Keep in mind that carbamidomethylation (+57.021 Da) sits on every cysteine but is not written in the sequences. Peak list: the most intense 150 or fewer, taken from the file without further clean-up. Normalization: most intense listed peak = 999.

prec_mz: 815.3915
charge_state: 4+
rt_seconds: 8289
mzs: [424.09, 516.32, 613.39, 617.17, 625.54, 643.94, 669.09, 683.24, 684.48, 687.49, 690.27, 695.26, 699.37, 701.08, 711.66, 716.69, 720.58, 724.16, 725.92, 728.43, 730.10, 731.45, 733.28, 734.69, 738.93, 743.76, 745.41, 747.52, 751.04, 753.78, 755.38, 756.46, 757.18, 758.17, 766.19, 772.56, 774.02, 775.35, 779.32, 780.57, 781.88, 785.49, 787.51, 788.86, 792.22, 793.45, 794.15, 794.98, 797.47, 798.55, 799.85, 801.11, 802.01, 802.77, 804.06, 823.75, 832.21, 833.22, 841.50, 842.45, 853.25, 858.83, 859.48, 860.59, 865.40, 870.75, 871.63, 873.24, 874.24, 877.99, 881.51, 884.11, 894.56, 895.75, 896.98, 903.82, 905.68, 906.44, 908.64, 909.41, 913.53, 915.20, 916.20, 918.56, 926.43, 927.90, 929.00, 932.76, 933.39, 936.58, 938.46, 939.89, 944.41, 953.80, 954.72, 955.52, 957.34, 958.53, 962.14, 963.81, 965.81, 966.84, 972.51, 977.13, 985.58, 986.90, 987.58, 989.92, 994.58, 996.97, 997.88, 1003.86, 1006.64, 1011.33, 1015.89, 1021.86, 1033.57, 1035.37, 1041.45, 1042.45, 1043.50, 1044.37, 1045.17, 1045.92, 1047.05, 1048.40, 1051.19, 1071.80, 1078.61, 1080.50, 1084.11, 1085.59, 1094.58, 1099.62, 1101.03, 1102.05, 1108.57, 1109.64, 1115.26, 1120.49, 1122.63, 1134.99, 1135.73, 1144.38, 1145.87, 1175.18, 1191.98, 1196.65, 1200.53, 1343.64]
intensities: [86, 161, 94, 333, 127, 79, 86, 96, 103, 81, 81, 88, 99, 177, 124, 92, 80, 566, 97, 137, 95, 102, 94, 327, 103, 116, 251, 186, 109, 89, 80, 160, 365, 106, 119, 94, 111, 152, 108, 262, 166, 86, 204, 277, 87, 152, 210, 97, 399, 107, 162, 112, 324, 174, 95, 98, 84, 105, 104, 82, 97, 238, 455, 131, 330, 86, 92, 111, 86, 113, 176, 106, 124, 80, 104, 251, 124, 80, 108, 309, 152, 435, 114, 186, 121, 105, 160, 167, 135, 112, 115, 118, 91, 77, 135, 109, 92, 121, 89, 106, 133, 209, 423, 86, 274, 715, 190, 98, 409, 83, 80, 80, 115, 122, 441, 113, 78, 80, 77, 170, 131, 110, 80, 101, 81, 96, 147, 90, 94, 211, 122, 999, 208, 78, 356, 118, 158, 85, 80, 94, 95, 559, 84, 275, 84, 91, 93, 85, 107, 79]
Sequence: AGNTTFLCGVNDDR[Label:13C(6)15N(4)]VDEILSVINQTCGNR[Label:13C(6)15N(4)] - almost certain, 99%
Modified residues: a heavy SILAC label on R14 and a heavy SILAC label on R29
Chemical formula: C120[13C]12H216N34[15N]8O49S2
Calculated mass: 3257.5308 Da
Matched intensity: 16%
Bond coverage: 9 of 28
Taxon: Staphylococcus aureus
Precursor neutral mass: 3257.537 Da
Fragment matches: 516.32 y4 | 617.17 y5 | 745.41 y6 | 859.48 y7 | 860.59 y7 isotope | 865.40 b8 | 972.51 y8 | 994.58 b18 2+ | 1051.19 b19 2+ | 1085.59 b20-H2O 2+ | 1094.58 b20 2+

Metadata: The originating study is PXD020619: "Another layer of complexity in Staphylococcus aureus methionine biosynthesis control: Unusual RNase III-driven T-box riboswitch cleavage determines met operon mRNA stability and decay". Biological source: Staphylococcus aureus subsp. aureus str. Newman. Peptides were produced with trypsin as the protease. Dissociation method: CID. Fragment tolerance: 0.5 m/z.